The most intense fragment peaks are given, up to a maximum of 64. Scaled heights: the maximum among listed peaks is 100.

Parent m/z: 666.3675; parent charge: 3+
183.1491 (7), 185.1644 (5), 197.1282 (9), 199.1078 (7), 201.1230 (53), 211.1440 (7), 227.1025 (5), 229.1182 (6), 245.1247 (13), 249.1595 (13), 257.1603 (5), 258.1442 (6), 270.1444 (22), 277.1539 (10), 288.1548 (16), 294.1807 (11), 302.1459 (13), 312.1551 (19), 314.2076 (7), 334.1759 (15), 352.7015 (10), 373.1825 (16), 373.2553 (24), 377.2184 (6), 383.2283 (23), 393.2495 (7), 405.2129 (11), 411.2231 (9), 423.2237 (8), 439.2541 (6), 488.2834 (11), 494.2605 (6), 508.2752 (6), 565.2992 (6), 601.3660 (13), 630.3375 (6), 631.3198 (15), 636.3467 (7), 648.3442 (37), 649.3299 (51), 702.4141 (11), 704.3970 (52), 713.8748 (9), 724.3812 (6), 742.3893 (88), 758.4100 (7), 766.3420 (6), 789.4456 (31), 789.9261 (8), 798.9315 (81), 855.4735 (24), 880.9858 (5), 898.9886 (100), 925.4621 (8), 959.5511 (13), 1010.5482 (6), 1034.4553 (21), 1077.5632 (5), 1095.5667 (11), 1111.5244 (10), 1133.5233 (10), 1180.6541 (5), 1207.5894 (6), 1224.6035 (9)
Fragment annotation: -
Call: no peptide assigned
Observed mass: 1996.081 Da

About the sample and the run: Sample source (organism): Chlorobaculum tepidum TLS. Experimental condition: material: whole cell lysate; time: 20 hours post incubation. Proteins were digested with trypsin. Acquired with HCD fragmentation.